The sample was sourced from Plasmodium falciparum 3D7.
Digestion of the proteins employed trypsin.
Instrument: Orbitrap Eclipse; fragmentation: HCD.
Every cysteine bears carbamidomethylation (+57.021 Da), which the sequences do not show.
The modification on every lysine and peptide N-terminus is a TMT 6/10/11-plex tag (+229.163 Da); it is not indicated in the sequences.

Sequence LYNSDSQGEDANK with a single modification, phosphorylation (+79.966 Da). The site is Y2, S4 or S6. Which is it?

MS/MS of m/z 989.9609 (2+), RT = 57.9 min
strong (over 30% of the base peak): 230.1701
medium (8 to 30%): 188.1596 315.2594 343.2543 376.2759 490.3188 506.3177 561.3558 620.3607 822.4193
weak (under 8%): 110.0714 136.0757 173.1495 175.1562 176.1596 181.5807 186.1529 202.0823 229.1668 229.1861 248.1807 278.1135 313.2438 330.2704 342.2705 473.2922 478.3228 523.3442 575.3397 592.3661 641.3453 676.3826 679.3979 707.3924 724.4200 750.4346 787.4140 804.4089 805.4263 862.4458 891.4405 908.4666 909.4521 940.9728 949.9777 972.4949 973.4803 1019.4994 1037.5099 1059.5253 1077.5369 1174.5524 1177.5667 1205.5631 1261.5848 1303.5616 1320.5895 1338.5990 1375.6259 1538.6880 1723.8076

A modification at S6 accounts for b4 at 707.3924 and b5 at 822.4193, whereas one at S4 does not. Ion evidence (b2 at 506.3177, b3 at 620.3607 and b5 at 822.4193) fits S6, not Y2. The residue carrying it is S6: LYNSDS(+79.97)QGEDANK.

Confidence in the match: 99%
Identified fragments: y1 +K (376.2759), y2 +N (490.3188), y3 +A (561.3558), y4 +D (676.3826), y5 +E (805.4263), y6 +G (862.4458), b1 +L (343.2543), b2 +Y (506.3177), b3 +N (620.3607), b4 +S (707.3924), b5 +D (822.4193), y2-NH3 (473.2922), y5-H2O (787.4140), y7-H2O (972.4949), y7-NH3 (973.4803), y8-H3PO4 (1059.5253), y9-H3PO4 (1174.5524), y10-H3PO4 (1261.5848), y11-H3PO4 (1375.6259), y12-H3PO4 (1538.6880), b5-H2O (804.4089), b6-H3PO4 (891.4405), b7-H3PO4 (1019.4994), b9-H3PO4 (1205.5631), b10-H3PO4 (1320.5895), a1 (315.2594), a2 (478.3228), a3 (592.3661), a4 (679.3979), precursor-H3PO4++ (940.9728), internal NS (202.0823), internal YN (278.1135), immonium Y (136.0757), cleaved tag (230.1701)